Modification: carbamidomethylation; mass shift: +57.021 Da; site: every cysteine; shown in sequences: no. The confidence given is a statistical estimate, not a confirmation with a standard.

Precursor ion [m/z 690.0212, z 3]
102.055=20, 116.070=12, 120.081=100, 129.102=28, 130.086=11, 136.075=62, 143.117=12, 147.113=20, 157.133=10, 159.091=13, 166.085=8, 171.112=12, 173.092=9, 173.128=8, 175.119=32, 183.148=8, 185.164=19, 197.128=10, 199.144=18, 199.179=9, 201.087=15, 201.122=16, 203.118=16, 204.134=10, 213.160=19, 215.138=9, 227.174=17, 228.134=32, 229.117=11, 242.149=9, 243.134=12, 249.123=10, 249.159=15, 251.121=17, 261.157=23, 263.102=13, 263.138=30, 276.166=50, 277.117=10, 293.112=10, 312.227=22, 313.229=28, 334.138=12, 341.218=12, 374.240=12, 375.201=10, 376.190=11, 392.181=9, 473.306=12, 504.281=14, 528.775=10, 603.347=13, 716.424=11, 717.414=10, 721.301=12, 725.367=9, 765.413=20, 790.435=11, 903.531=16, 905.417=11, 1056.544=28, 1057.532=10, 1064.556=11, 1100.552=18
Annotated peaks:
ion	m/z
y1 +K	147.113
y2 +N	261.157
y3 +L	374.240
y4 +V	473.306
y6 +YE	765.413
y9 +AEV	1064.556
b6	721.301
b8 +IA	905.417
y1-H2O	129.102
y1-NH3	130.086
b10-H2O	1057.532
a2	249.159
immonium E	102.055
immonium Y	136.075
Best hit: YLEGEEIAVAEVYEVLNK
Assignment confidence: 90%
Also possible: none in contention
Mods: none
Calculated monoisotopic mass: 2067.0412 Da
Matched intensity: 24%
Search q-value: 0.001
Order not fixed by the main ion series: Y1-E6, I7-A8, A10-V12, Y13-E14

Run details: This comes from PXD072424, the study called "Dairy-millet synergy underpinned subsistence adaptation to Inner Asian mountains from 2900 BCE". Sample conditions: organism: Homo sapiens; material: dental calculus; extract: EDTA demineralization, FASP tryptic digest. The enzyme used for digestion was trypsin. Mass spectrometer: Q Exactive HF.